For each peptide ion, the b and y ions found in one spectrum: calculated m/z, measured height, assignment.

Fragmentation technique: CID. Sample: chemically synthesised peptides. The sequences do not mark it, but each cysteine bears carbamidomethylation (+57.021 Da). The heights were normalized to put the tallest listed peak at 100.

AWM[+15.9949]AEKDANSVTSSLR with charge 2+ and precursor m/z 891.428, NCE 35
405.159[15](b3)  462.267[15](y4)
476.196[15](b4)  563.315[31](y5)
589.312[8](y11++)  605.239[15](b5)
653.833[8](y12++)  662.383[15](y6)
689.352[23](y13++)  733.334[8](b6)
749.415[23](y7)  762.870[69](y14++)
848.361[46](b7)  855.909[38](y15++)
863.458[77](y8)  919.398[15](b8)
934.495[54](y9)  1049.522[100](y10)
1177.617[77](y11)  1219.541[8](b11)
1306.660[31](y12)  1377.697[46](y13)

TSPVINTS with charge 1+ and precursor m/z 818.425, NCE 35
385.208[8](b4)  434.225[5](y4)
498.292[29](b5)  612.335[33](b6)
630.346[100](y6)  713.383[31](b7)

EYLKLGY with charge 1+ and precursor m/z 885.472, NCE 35
293.113[14](b2)  352.187[1](y3)
406.197[22](b3)  480.282[32](y4)
534.292[32](b4)  593.366[19](y5)
647.376[100](b5)  704.398[65](b6)
756.429[7](y6)

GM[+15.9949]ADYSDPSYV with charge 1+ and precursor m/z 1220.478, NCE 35
391.128[2](b4)  465.234[20](y4)
554.192[11](b5)  580.261[7](y5)
641.224[4](b6)  667.293[5](y6)
756.250[48](b7)  830.357[7](y7)
853.303[3](b8)  940.335[16](b9)
945.384[1](y8)  1016.421[5](y9)
1103.399[100](b10)

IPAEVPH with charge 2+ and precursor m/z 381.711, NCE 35
156.077[1](y1)  211.144[5](b2)
253.130[2](y2)  325.169[100](y6++)
352.198[1](y3)  481.241[2](y4)
552.278[14](y5)  649.330[10](y6)

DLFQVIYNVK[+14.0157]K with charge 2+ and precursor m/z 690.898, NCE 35
229.118[6](b2)  289.223[8](y2)
376.187[9](b3)  388.292[6](y3)
389.745[8](y6++)  439.279[16](y7++)
502.335[26](y4)  503.308[15](y8++)
504.245[20](b4)  576.842[67](y9++)
603.314[25](b5)  617.845[6](b10++)
633.384[100](y10++)  665.398[65](y5)
716.398[16](b6)  778.482[98](y6)
877.551[89](y7)  879.461[17](b7)
993.504[7](b8)  1005.609[36](y8)
1092.572[22](b9)  1152.678[8](y9)
1234.683[2](b10)

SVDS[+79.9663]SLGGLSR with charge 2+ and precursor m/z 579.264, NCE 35
175.119[5](y1)  187.108[12](b2)
245.143[3](y5++)  262.151[36](y2)
302.135[9](b3)  375.235[13](y3)
428.700[7](y8++)  432.257[34](y4)
469.133[2](b4)  486.213[60](y9++)
489.278[100](y5)  535.748[18](y10++)
556.165[9](b5)  602.362[22](y6)
669.249[7](b6)  689.394[10](y7)
726.271[3](b7)  783.292[2](b8)
856.392[12](y8)  896.376[14](b9)
971.419[38](y9)  983.408[3](b10)

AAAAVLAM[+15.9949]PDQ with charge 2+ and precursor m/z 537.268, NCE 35
214.119[3](b3)  262.103[1](y2)
285.156[13](b4)  359.156[58](y3)
384.224[66](b5)  497.308[31](b6)
506.192[48](y4)  568.345[46](b7)
577.229[28](y5)  690.313[100](y6)
715.381[68](b8)  789.381[11](y7)
860.418[2](y8)  927.460[16](b10)

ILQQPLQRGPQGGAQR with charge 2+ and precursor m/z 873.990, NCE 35
355.234[7](b3)  374.215[3](y3)
431.236[4](y4)  463.749[1](y9++)
483.293[7](b4)  488.258[16](y5)
517.809[1](b9++)  527.779[3](y10++)
566.335[1](b10++)  580.345[3](b5)
616.316[3](y6)  630.365[6](b11++)
632.847[24](y12++)  658.875[3](b12++)
687.386[6](b13++)  693.429[4](b6)
696.876[12](y13++)  713.369[33](y7)
722.905[4](b14++)  760.906[16](y14++)
770.390[100](y8)  786.934[4](b15++)
817.448[7](y15++)  821.488[7](b7)
926.492[4](y9)  977.589[45](b8)
1034.611[19](b9)  1054.550[3](y10)
1131.663[4](b10)  1259.722[21](b11)
1264.687[6](y12)  1316.743[9](b12)
1373.765[6](b13)  1444.802[10](b14)
1572.860[43](b15)

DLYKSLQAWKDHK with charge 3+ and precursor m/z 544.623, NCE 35
229.118[9](b2)  284.172[27](y2)
392.182[4](b3)  399.199[2](y3)
456.738[4](y7++)  513.280[4](y8++)
520.277[4](b4)  527.294[24](y4)
556.796[9](y9++)  617.335[7](b10++)
620.844[16](y10++)  674.848[100](b11++)
702.375[24](y11++)  713.373[4](y5)
720.393[4](b6)  743.378[80](b12++)
784.410[4](y6)  848.451[4](b7)
919.488[7](b8)  1105.568[4](b9)

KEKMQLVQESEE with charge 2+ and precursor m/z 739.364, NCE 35
258.145[6](b2)  277.103[3](y2)
364.135[7](y3)  386.240[5](b3)
493.178[9](y4)  517.280[6](b4)
557.800[7](b9++)  601.316[12](b10++)
610.795[4](y10++)  621.236[36](y5)
645.339[17](b5)  665.837[39](b11++)
675.316[4](y11++)  720.305[13](y6)
758.423[28](b6)  833.389[8](y7)
857.491[100](b7)  961.447[6](y8)
985.550[36](b8)  1092.488[6](y9)
1114.593[30](b9)  1201.625[12](b10)
1220.583[8](y10)  1330.667[2](b11)
1349.625[11](y11)

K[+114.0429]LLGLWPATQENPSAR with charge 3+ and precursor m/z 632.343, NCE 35
215.624[1](y4++)  246.156[10](y2)
333.188[2](y3)  337.167[1](y6++)
356.229[7](b2)  401.196[3](y7++)
413.253[5](b6++)  430.241[23](y4)
451.720[10](y8++)  461.779[7](b7++)
469.313[8](b3)  487.239[2](y9++)
497.298[8](b8++)  535.765[100](y10++)
544.284[24](y5)  547.821[12](b9++)
611.851[17](b10++)  639.419[17](b5)
673.326[23](y6)  676.372[19](b11++)
685.347[2](y12++)  713.857[4](y13++)
733.394[40](b12++)  770.399[3](y14++)
781.920[5](b13++)  801.385[14](y7)
825.498[80](b6)  826.941[28](y15++)
860.954[7](b15++)  902.433[15](y8)
922.551[1](b7)  973.470[5](y9)
993.588[8](b8)  1070.522[4](y10)
1094.636[2](b9)  1222.694[1](b10)

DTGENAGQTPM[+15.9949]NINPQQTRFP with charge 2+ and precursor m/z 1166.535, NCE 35
419.240[4](y3)  520.288[14](y4)
588.226[6](b6)  645.247[2](b7)
648.346[6](y5)  773.306[5](b8)
776.405[3](y6)  844.415[2](y14++)
872.925[8](y15++)  873.458[100](y7)
874.354[43](b9)  908.444[4](y16++)
965.465[5](y17++)  987.501[87](y8)
1029.987[1](y18++)  1035.469[10](b19++)
1058.497[11](y19++)  1100.585[49](y9)
1109.021[64](y20++)  1118.442[5](b11)
1214.628[7](y10)  1232.485[2](b12)
1345.569[35](b13)  1361.663[2](y11)
1458.716[64](y12)  1459.612[56](b14)
1559.763[26](y13)  1684.723[4](b16)
1687.822[2](y14)  1744.844[9](y15)
1812.782[8](b17)  1815.881[3](y16)
1913.829[3](b18)

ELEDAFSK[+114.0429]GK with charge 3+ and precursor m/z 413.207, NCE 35
147.113[1](y1)  204.134[24](y2)
223.640[9](y3++)  267.156[97](y4++)
340.690[80](y5++)  376.208[39](y6++)
433.722[100](y7++)  446.272[5](y3)
487.203[1](b4)  498.243[54](y8++)
517.743[1](b8++)  533.304[12](y4)
546.254[2](b9++)  554.785[6](y9++)
558.241[5](b5)  680.373[3](y5)
705.309[1](b6)